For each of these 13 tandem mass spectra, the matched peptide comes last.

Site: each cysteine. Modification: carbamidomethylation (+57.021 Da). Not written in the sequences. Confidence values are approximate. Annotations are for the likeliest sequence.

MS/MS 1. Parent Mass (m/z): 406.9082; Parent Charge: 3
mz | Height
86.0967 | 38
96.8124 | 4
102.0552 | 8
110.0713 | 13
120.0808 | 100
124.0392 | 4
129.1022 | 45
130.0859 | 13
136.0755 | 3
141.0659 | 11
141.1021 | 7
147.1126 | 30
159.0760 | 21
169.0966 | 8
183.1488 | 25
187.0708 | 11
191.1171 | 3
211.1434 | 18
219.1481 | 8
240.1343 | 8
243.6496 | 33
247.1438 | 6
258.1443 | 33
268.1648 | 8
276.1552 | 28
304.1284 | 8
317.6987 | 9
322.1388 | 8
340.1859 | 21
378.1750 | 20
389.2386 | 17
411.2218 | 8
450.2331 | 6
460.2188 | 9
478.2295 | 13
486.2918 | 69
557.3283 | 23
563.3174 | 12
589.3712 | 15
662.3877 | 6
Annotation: 147.1126 y1 +K; 276.1552 y2 +E; 389.2386 y3 +L; 486.2918 y4 +P; 243.6496 y4++; 557.3283 y5 +A; 563.3174 b5; 662.3877 b6 +V; 129.1022 y1-H2O; 130.0859 y1-NH3; 258.1443 y2-H2O; 141.1021 internal AP-CO; 169.0966 internal AP; 183.1488 internal PL-CO; 211.1434 internal PL; 219.1481 internal FV-CO; 247.1438 internal FV; 268.1648 internal VAP; 304.1284 internal SSF-H2O; 322.1388 internal SSF; 340.1859 internal PLE; 411.2218 internal APLE; 450.2331 internal KSSF; 86.0967 immonium L/I; 102.0552 immonium E; 120.0808 immonium F
Best candidate: IKSSFVAPLEK
ID confidence: very high
Molecular formula: C57H95N13O16 | Observed mass: 1217.703 Da

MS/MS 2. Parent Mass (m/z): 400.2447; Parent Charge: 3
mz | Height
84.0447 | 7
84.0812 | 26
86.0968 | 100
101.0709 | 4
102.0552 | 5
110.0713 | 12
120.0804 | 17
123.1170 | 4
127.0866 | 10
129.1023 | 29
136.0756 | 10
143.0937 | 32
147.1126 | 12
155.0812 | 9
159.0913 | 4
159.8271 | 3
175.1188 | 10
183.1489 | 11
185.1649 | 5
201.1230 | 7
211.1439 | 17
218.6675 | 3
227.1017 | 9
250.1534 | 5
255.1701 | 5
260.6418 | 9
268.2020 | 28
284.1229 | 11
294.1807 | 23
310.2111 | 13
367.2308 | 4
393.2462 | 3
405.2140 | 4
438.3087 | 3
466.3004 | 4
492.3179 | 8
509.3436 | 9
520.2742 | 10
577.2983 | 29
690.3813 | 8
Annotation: 147.1126 y1 +K; 294.1807 y2 +F; 520.2742 y4 +PE; 260.6418 y4++; 577.2983 y5 +G; 690.3813 y6 +L; 509.3436 b5; 129.1023 y1-H2O; 405.2140 y3-H2O; 393.2462 b4-NH3; 492.3179 b5-NH3; 127.0866 internal GP-CO; 155.0812 internal GP; 183.1489 internal PL-CO; 211.1439 internal PL; 227.1017 internal PE; 284.1229 internal GPE; 310.2111 internal PLV; 367.2308 internal VLGP; 438.3087 internal KPLV; 84.0447 immonium E-H2O; 84.0812 immonium K-NH3; 86.0968 immonium L/I; 102.0552 immonium E; 120.0804 immonium F
Best candidate: AKPLVLGPEFK
ID confidence: very high
Molecular formula: C58H95N13O14 | Observed mass: 1197.712 Da

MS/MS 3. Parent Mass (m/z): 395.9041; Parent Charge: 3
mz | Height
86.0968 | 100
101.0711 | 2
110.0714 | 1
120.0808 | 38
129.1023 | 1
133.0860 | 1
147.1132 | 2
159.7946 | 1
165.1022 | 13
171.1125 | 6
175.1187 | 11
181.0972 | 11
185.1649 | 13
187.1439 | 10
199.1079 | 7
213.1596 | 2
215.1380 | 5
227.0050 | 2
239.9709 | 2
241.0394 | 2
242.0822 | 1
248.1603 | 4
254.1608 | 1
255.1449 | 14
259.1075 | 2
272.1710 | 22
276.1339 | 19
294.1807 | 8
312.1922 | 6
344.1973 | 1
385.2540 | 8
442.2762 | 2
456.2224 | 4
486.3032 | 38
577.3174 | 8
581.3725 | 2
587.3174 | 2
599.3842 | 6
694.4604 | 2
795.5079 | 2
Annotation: 175.1187 y1 +R; 272.1710 y2 +P; 385.2540 y3 +L; 486.3032 y4 +T; 599.3842 y5 +L; 276.1339 b2 +FQ; 587.3174 b5 +PTL; 254.1608 y2-H2O; 255.1449 y2-NH3; 581.3725 y5-H2O; 694.4604 y6-H2O; 795.5079 y7-H2O; 259.1075 b2-NH3; 456.2224 b4-H2O; 171.1125 internal PT-CO; 181.0972 internal PT-H2O; 187.1439 internal TL-CO; 199.1079 internal PT; 215.1380 internal TL; 294.1807 internal PTL-H2O; 312.1922 internal PTL; 86.0968 immonium L/I; 101.0711 immonium Q; 120.0808 immonium F
Best candidate: FQPTLLTLPR
ID confidence: very high
Molecular formula: C56H92N14O14 | Observed mass: 1184.690 Da

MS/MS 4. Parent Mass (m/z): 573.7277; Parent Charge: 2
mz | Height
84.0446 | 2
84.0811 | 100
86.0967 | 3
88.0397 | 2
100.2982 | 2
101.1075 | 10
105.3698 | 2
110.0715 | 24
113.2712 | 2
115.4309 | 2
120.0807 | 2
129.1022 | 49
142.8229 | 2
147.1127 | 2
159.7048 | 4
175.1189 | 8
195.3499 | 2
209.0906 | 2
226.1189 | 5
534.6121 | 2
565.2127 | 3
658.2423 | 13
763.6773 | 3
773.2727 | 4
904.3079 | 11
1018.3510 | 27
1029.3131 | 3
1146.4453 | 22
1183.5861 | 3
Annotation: 175.1189 y1 +R; 658.2423 y4 +CYC; 773.2727 y5 +D; 904.3079 y6 +M; 1018.3510 y7 +N; 226.1189 b2-NH3; 101.1075 a1; 565.2127 precursor-NH3++; 1146.4453 precursor; 84.0811 immonium K-NH3; 88.0397 immonium D
Best candidate: KNMDCYCR
ID confidence: very high
Molecular formula: C44H71N15O15S3 | Observed mass: 1145.441 Da

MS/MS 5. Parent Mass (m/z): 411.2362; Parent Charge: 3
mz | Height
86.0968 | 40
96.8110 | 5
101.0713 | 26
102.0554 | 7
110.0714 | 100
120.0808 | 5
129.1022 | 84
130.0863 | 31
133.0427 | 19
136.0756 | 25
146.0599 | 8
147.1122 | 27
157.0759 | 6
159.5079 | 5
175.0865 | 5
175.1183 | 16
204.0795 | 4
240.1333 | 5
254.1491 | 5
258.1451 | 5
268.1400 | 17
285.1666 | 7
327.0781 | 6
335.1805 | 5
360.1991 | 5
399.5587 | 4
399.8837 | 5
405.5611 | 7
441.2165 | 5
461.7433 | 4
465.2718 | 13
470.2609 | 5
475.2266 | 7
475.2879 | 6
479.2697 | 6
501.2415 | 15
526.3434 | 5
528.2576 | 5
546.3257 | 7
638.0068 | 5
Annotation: 147.1122 y1 +K; 475.2879 y4 +SLQ; 546.3257 y5 +A; 285.1666 b2 +QR; 526.3434 b4 +LK; 479.2697 b8++; 129.1022 y1-H2O; 130.0863 y1-NH3; 258.1451 y2-NH3; 465.2718 y8-H2O++; 268.1400 b2-NH3; 335.1805 b5-NH3++; 470.2609 b8-H2O++; 101.0713 a1; 405.5611 precursor-NH3+++; 86.0968 immonium L/I; 133.0427 immonium C(cam)
Best candidate: QRLKCASLQK
ID confidence: very high
Molecular formula: C51H94N18O15S | Observed mass: 1230.687 Da

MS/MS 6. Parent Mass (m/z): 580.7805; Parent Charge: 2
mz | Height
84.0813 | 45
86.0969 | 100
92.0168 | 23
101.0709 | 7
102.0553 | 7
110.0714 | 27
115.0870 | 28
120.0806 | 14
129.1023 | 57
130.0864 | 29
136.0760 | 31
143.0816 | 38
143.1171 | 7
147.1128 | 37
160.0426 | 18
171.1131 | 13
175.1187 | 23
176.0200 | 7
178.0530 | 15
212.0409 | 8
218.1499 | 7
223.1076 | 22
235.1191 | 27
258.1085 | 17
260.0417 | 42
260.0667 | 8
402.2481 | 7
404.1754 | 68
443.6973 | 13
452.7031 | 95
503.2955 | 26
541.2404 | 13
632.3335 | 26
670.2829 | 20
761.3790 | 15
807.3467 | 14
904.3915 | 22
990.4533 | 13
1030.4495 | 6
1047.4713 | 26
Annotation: 175.1187 y1 +R; 402.2481 y3 +QV; 503.2955 y4 +T; 632.3335 y5 +E; 761.3790 y6 +E; 990.4533 y8 +DN; 1047.4713 y9 +G; 171.1131 b2 +LG; 1030.4495 y9-NH3; 143.1171 a2; 86.0969 immonium L/I; 101.0709 immonium Q; 102.0553 immonium E
Best candidate: LGDNEETQVR
ID confidence: very high
Molecular formula: C46H77N15O20 | Observed mass: 1159.546 Da

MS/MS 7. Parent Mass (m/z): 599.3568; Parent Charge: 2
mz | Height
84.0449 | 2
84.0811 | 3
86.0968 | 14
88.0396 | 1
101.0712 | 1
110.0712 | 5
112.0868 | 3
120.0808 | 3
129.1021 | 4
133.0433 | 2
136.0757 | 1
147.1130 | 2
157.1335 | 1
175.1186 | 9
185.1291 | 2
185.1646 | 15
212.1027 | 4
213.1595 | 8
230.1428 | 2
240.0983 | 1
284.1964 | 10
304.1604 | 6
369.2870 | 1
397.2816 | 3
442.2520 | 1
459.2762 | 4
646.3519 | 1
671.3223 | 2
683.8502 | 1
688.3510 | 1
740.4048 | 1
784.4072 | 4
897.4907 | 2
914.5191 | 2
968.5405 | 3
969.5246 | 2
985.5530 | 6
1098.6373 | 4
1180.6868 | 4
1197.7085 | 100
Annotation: 175.1186 y1 +R; 459.2762 y3 +QR; 688.3510 y5 +ND; 914.5191 y7 +LI; 985.5530 y8 +A; 1098.6373 y9 +I; 213.1595 b2 +VI; 284.1964 b3 +A; 397.2816 b4 +L; 442.2520 y3-NH3; 671.3223 y5-NH3; 784.4072 y6-NH3; 897.4907 y7-NH3; 185.1646 a2; 369.2870 a4; 1197.7085 precursor; 84.0449 immonium Q-NH3; 86.0968 immonium L/I; 88.0396 immonium D; 101.0712 immonium Q; 112.0868 immonium R-NH3
Best candidate: VIALINDQRR
ID confidence: very high
Molecular formula: C51H92N18O15 | Observed mass: 1196.699 Da

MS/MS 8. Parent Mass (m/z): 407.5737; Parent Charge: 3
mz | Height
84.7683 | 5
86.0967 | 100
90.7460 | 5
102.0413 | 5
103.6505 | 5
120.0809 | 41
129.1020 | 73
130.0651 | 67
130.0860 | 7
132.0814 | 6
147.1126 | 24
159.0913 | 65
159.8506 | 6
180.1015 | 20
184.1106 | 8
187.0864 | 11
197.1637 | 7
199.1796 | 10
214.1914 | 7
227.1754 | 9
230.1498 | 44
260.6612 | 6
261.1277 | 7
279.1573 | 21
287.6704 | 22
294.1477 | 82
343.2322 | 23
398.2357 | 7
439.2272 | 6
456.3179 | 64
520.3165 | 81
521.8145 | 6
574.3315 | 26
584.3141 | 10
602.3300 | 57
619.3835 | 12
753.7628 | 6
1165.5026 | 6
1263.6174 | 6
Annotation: 147.1126 y1 +K; 294.1477 y2 +M[Oxidation]; 520.3165 y4 +LL; 260.6612 y4++; 619.3835 y5 +V; 602.3300 b5; 129.1020 y1-H2O; 130.0860 y1-NH3; 230.1498 y2-CH4SO; 343.2322 y3-CH4SO; 456.3179 y4-CH4SO; 398.2357 b4-H2O; 584.3141 b5-H2O; 214.1914 a2; 574.3315 a5; 199.1796 internal LL-CO; 227.1754 internal LL; 261.1277 internal LM[Oxidation]; 86.0967 immonium L/I; 159.0913 immonium W
Best candidate: KLSSWVLLM[Oxidation]K
ID confidence: high
Molecular formula: C57H97N13O14S | Observed mass: 1219.699 Da

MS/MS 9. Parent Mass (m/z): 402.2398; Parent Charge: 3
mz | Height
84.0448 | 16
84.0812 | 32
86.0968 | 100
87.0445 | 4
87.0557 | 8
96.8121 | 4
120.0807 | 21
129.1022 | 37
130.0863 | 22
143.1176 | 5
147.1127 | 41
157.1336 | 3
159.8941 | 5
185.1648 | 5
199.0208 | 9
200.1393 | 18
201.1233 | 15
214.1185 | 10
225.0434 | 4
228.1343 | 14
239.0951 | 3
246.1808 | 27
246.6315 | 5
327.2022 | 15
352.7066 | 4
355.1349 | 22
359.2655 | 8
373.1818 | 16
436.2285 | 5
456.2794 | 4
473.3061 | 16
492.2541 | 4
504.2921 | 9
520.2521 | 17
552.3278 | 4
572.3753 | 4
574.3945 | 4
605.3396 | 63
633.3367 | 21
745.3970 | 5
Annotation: 147.1127 y1 +K; 246.1808 y2 +V; 359.2655 y3 +L; 473.3061 y4 +N; 572.3753 y5 +V; 552.3278 y9++; 373.1818 b3 +TDR; 520.2521 b4 +F; 633.3367 b5 +L; 129.1022 y1-H2O; 130.0863 y1-NH3; 456.2794 y4-NH3; 492.2541 a4; 605.3396 a5; 200.1393 internal NL-CO; 214.1185 internal VN; 228.1343 internal NL; 327.2022 internal LVN; 84.0812 immonium K-NH3; 86.0968 immonium L/I; 87.0557 immonium N; 120.0807 immonium F
Best candidate: TDRFLVNLVK
ID confidence: very high
Molecular formula: C55H93N15O15 | Observed mass: 1203.698 Da

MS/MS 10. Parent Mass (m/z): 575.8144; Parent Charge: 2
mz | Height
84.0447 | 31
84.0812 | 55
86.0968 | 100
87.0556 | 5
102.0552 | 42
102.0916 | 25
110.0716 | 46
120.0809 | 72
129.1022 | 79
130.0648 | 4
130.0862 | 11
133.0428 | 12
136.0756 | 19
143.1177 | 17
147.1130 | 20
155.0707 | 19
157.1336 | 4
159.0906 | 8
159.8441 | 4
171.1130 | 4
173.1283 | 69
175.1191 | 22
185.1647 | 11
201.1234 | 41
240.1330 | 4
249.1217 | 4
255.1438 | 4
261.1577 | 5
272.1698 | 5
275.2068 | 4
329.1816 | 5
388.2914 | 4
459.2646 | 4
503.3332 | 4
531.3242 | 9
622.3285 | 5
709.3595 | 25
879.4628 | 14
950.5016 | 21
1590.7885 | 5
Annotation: 175.1191 y1 +R; 459.2646 y4 +GQV; 622.3285 y5 +Y; 709.3595 y6 +S; 879.4628 y8 +GI; 950.5016 y9 +A; 201.1234 b2 +SI; 329.1816 b4 +AG; 173.1283 a2; 84.0447 immonium Q-NH3; 86.0968 immonium L/I; 136.0756 immonium Y
Best candidate: SIAGISYGQVR
ID confidence: very high
Molecular formula: C50H83N15O16 | Observed mass: 1149.614 Da

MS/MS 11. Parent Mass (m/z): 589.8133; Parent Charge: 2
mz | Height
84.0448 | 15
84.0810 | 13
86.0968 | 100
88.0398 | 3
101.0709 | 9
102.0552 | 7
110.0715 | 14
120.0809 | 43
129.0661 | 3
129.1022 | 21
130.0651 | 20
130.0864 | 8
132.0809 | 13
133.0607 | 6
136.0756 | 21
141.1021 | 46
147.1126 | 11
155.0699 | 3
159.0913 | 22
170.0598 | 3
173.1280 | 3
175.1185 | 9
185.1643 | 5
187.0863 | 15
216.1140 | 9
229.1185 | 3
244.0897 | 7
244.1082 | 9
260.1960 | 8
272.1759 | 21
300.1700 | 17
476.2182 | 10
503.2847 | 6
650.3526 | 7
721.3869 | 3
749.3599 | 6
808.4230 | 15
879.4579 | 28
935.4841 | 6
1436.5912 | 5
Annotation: 147.1126 y1 +K; 260.1960 y2 +I; 503.2847 y5 +GGE; 650.3526 y6 +F; 721.3869 y7 +A; 808.4230 y8 +S; 879.4579 y9 +A; 300.1700 b2 +LW; 129.1022 y1-H2O; 130.0864 y1-NH3; 272.1759 a2; 84.0448 immonium E-H2O; 84.0810 immonium K-NH3; 86.0968 immonium L/I; 102.0552 immonium E; 120.0809 immonium F; 159.0913 immonium W
Best candidate: LWASAFGGEIK
ID confidence: very high
Molecular formula: C56H83N13O15 | Observed mass: 1177.612 Da

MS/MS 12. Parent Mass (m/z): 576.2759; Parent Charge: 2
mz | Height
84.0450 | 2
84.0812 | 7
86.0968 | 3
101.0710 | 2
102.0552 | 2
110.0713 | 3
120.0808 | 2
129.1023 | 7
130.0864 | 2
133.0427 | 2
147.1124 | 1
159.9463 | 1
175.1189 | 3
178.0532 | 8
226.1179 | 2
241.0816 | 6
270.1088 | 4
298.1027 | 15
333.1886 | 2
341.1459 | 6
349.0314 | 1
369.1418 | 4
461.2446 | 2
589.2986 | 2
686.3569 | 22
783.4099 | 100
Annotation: 175.1189 y1 +R; 333.1886 y3 +SA; 461.2446 y4 +Q; 589.2986 y5 +Q; 686.3569 y6 +P; 783.4099 y7 +P; 241.0816 b2 +[Gln->pyro-Glu]-QE; 298.1027 b3 +G; 369.1418 b4 +A; 84.0450 a1; 270.1088 a3; 341.1459 a4; 226.1179 internal PQ; 101.0710 immonium Q; 102.0552 immonium E
Best candidate: [Gln->pyro-Glu]-QEGAPPQQSAR
ID confidence: very high
Molecular formula: C47H74N16O18 | Observed mass: 1150.537 Da

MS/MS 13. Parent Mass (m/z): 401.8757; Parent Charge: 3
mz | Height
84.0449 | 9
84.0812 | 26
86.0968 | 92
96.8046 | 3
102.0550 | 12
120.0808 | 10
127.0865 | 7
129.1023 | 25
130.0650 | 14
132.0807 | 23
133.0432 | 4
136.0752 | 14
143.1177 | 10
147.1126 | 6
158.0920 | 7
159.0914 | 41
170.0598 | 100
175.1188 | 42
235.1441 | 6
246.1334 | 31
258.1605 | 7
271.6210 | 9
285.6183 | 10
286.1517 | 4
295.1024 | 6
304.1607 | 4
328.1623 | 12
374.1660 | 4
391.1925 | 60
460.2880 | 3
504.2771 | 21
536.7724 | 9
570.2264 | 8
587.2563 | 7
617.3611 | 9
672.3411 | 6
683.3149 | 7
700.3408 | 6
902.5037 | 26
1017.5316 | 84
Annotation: 175.1188 y1 +R; 304.1607 y2 +E; 391.1925 y3 +S; 504.2771 y4 +I; 617.3611 y5 +L; 902.5037 y7 +RE; 1017.5316 y8 +D; 587.2563 b4; 700.3408 b5 +L; 158.0920 y1-NH3; 286.1517 y2-H2O; 374.1660 y3-NH3; 570.2264 b4-NH3; 285.6183 b4-NH3++; 683.3149 b5-NH3; 672.3411 a5; 84.0449 immonium E-H2O; 86.0968 immonium L/I; 102.0550 immonium E; 159.0914 immonium W
Best candidate: WDRELISER
ID confidence: very high
Molecular formula: C52H82N16O17 | Observed mass: 1202.605 Da

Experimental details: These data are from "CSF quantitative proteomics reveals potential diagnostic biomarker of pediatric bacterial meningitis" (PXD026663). The biological source of the sample is Homo sapiens. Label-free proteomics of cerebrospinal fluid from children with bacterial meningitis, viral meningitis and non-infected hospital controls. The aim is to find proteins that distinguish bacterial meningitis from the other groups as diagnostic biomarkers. Proteins were cut into peptides with trypsin. Spectrometer: Q Exactive. Multiply charged fragments may be listed at their singly charged m/z, since the data were charge-deconvoluted.